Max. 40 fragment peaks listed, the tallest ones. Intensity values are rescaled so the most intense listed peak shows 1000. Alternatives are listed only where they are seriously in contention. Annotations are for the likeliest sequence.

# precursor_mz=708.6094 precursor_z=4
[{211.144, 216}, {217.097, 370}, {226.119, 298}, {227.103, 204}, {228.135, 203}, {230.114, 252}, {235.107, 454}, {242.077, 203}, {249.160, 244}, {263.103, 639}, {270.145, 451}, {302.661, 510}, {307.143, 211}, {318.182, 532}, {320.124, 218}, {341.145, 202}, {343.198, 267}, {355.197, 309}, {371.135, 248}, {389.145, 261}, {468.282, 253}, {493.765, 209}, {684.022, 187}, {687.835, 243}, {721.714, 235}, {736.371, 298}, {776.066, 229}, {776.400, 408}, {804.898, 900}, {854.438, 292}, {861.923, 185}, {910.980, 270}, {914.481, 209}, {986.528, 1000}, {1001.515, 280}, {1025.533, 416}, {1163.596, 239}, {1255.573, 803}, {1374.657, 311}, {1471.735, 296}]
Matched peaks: 230.114 int TQ, 235.107 a2+, 263.103 b2+, 307.143 y2+, 320.124 b3+, 343.198 int LTQ, 355.197 int AVSP, 389.145 b4-H2O+, 684.022 y19+++, 721.714 y20+++, 736.371 y14++, 776.066 y21+++, 776.400 y21+++ isotope, 804.898 y15++, 854.438 y16++, 910.980 y17++, 914.481 y8+, 1001.515 y9+, 1025.533 y19++, 1163.596 y21++, 1471.735 y14+
Peptide candidates:
* FDGSVYLTQLVHGNEAVSPRPGSLC[Carbamidomethyl]K | 0.90
Molecular formula: C124H195N35O39S
Theoretical neutral mass: 2830.4072 Da
Precursor error: +0.5 ppm
Explained intensity: 51%
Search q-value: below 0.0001
Organism: Echinococcus multilocularis
Neutral mass: 2830.408 Da
Order not fixed by the main ion series: F1-D2, S4-V5, T8-Q9, G13-V17, P19-L24, C25-K26

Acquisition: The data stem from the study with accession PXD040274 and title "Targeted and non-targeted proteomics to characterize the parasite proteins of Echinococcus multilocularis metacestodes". Species sampled: Echinococcus multilocularis. Proteins were digested with trypsin. MS/MS fragmentation: HCD.